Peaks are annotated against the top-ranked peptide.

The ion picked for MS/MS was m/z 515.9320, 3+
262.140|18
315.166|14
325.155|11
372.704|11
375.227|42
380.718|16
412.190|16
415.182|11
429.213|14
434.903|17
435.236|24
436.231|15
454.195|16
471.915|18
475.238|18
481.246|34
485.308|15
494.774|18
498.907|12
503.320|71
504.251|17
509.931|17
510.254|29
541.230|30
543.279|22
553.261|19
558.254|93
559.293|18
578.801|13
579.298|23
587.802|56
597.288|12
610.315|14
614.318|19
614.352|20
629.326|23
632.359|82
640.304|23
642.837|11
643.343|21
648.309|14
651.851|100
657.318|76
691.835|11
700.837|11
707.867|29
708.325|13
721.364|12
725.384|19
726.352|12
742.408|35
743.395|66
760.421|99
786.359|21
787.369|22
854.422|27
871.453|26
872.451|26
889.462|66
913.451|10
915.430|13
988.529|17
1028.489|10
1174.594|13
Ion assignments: 262.14 (y2), 375.23 (y3), 503.32 (y4), 632.36 (y5), 760.42 (y6), 380.72 (y6(2+)), 889.46 (y7), 988.53 (y8), 494.77 (y8(2+)), 559.29 (y9(2+)), 1174.59 (y10), 587.80 (y10(2+)), 651.85 (y11(2+)), 434.90 (y11(3+)), 429.21 (b4), 558.25 (b5), 657.32 (b6), 786.36 (b7), 642.84 (b11(2+)), 485.31 (y4-H2O), 614.35 (y5-H2O), 742.41 (y6-H2O), 743.40 (y6-NH3), 871.45 (y7-H2O), 872.45 (y7-NH3), 436.23 (y7-H2O(2+)), 578.80 (y10-H2O(2+)), 579.30 (y10-NH3(2+)), 643.34 (y11-NH3(2+)), 707.87 (y12-NH3(2+)), 412.19 (b4-NH3), 541.23 (b5-NH3), 640.30 (b6-NH3), 691.84 (b12-NH3(2+)), 629.33 (a6), 509.93 (prec-H2O(3+)), 510.25 (prec-NH3(3+)), 315.17 (internal EKG), 415.18 (internal GEVE), 435.24 (y11(3+) isotope), 787.37 (b7 isotope)
Top hit: NEKGEVEQEKLDK
Probability: 0.99
Theoretical neutral mass: 1544.7682 Da; Mass error: +3.8 ppm; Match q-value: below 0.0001; Neutral mass: 1544.774 Da; Residues the ladder does not order: N1-E2, D12-K13

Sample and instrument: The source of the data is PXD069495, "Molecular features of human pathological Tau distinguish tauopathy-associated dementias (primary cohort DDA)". Material from Homo sapiens was analysed. Sample conditions: material: cerebral cortex; clinical group: chronic traumatic encephalopathy; extract: sarkosyl-insoluble fraction. The digest was prepared with trypsin. Spectra were acquired on timsTOF Pro.